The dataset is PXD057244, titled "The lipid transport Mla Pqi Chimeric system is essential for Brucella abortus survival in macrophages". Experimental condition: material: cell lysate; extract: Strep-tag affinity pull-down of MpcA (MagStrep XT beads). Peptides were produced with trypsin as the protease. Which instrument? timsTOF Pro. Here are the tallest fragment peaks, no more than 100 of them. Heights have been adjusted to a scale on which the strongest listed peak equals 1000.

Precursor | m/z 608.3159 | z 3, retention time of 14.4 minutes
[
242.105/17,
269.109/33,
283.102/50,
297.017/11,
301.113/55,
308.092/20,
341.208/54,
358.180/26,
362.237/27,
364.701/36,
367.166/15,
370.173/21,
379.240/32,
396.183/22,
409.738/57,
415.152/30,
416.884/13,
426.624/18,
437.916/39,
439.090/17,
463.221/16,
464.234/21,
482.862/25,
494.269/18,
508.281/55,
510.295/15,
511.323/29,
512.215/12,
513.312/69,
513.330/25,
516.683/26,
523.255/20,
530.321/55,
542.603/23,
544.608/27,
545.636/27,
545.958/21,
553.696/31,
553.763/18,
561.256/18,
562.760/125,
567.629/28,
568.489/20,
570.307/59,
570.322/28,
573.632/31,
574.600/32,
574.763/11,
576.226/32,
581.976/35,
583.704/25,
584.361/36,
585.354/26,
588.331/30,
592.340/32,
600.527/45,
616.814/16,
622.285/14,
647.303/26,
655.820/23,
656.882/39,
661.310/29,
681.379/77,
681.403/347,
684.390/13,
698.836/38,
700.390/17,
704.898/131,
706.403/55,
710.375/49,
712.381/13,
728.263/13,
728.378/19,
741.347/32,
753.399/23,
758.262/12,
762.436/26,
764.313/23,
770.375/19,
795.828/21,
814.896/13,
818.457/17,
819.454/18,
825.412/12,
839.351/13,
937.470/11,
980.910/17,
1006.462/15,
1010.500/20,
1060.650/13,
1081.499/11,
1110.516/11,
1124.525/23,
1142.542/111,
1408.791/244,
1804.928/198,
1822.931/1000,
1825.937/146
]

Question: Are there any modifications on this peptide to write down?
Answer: Modifications to report: none.

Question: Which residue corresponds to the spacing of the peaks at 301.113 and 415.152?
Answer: The step is 114.039; asparagine (N) has residue mass 114.043 and matches it.

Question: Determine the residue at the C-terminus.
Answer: R = arginine.

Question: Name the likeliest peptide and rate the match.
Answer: DGQNPHDLKHPAPQLR
ID confidence: 99%
Other candidates: -

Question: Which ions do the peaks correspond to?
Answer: 283.102 -> b3-H2O, 301.113 -> b3, 341.208 -> y6^2+, 409.738 -> y7^2+, 415.152 -> b4, 508.281 -> y13^3+, 512.215 -> b5, 513.312 -> y4, 530.321 -> y9^2+, 562.760 -> b10-H2O^2+, 584.361 -> y5, 647.303 -> b12-NH3^2+, 655.820 -> b12^2+, 681.403 -> y6, 704.898 -> y12^2+, 753.399 -> y13-NH3^2+, 764.313 -> b7, 818.457 -> y7, 1124.525 -> b10-H2O, 1142.542 -> b10, 1408.791 -> y12, 1822.931 -> prec